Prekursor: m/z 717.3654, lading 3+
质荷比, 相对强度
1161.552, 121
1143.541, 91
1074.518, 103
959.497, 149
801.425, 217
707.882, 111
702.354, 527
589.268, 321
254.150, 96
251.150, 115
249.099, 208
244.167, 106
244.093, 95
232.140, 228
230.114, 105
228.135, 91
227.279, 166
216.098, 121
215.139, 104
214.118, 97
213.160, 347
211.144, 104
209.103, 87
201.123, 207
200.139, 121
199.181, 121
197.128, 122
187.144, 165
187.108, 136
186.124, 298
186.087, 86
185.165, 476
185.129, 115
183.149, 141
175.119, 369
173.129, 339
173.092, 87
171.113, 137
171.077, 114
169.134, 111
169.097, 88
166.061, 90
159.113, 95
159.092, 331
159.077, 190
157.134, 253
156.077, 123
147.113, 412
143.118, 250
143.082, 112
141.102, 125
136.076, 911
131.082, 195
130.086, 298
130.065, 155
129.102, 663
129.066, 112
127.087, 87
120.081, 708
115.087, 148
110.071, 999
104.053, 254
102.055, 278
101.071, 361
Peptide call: LVLSAASFAESDGTVINNEGR (90%)
Chemical formula: C91H148N26O34
Theoretical neutral mass: 2149.0651 Da
Intensity explained: 29%
Cleavages seen: 9 of 20
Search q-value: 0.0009
Ion assignments: y1 175.12 | y2 232.14 | y5 589.27 | y6 702.35 | y7 801.43 | y9 959.50 | y10 1074.52 | y11 1161.55 | b2 213.16 | y11-H2O 1143.54 | a2 185.17 | int. SAA 230.11 | E immonium 102.06 | F immonium 120.08

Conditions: The protease used was trypsin. Fragmentation = HCD.